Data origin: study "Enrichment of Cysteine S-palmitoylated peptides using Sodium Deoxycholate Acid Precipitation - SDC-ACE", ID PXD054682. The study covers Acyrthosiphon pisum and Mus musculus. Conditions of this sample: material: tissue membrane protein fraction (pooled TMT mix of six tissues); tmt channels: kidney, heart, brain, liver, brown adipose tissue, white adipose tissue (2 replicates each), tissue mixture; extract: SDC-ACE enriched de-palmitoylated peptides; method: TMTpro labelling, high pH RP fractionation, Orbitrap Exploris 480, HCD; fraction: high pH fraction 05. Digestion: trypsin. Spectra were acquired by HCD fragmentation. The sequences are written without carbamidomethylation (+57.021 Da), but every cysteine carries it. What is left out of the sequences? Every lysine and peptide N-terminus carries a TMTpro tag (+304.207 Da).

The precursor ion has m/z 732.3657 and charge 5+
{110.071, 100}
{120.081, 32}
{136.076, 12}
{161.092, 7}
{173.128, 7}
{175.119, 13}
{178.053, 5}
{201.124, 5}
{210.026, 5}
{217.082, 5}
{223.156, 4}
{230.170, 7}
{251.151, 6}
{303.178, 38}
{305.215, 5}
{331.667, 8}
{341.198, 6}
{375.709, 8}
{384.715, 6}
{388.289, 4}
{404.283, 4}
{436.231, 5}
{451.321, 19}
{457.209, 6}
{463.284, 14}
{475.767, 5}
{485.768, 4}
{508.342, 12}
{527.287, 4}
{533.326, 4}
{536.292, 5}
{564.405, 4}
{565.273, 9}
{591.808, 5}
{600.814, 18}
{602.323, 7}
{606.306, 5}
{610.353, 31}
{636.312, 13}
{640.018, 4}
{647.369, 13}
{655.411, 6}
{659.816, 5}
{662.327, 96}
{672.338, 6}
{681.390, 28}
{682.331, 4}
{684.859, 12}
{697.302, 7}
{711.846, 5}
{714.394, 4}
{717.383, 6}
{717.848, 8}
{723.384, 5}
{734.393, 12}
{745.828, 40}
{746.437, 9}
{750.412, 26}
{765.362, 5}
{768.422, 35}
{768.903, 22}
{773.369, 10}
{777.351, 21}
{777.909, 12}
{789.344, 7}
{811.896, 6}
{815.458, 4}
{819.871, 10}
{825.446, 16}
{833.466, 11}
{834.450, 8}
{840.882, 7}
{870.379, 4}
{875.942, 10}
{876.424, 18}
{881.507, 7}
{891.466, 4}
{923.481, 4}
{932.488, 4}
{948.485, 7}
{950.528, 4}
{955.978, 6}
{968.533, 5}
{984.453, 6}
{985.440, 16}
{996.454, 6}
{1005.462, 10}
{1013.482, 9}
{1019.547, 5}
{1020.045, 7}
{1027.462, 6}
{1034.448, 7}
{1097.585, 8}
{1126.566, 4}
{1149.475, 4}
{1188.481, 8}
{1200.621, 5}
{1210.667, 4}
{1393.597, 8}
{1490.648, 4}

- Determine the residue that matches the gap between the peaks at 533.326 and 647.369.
  The spacing comes out at 114.043. That corresponds to asparagine (N), residue mass 114.043.

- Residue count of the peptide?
  Peptide length = 29 residues.

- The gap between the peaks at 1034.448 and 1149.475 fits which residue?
  Peak-to-peak difference 115.027; matches aspartate (D), residue mass 115.027.

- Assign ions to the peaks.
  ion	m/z
y1	175.119
y2	303.178
y4	565.273
y5	636.312
y6	773.369
y8	1034.448
y9	1149.475
y11	1393.597
y11²⁺	697.302
y12	1490.648
y12²⁺	745.828
y13²⁺	789.344
b1	404.283
b2	533.326
b3	647.369
b4	746.437
b5	833.466
b6²⁺	485.768
b7²⁺	536.292
b8	1200.621
b8²⁺	600.814
b10²⁺	684.859
b11²⁺	734.393
b12²⁺	777.909
b13²⁺	834.450
b14³⁺	602.323
b15³⁺	640.018
b17³⁺	723.384
b5-H2O	815.458
b7-H2O²⁺	527.287
b8-H2O²⁺	591.808
b12-H2O²⁺	768.903
b13-H2O²⁺	825.446
int(SL-CO)	173.128
int(SL)	201.124
int(DT)	217.082
int(LH-CO)	223.156
int(LH)	251.151
int(PPFD)	457.209
immonium H	110.071
immonium F	120.081
immonium Y	136.076
intact tag	305.215

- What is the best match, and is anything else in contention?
  VENVSHTEPAVSLHLYSPPFDTCHAFDQR
Certainty: 90%

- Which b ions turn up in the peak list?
  b1, b2, b3, b4, b5, b6, b7, b8, b10, b11, b12, b13, b14, b15 and b17.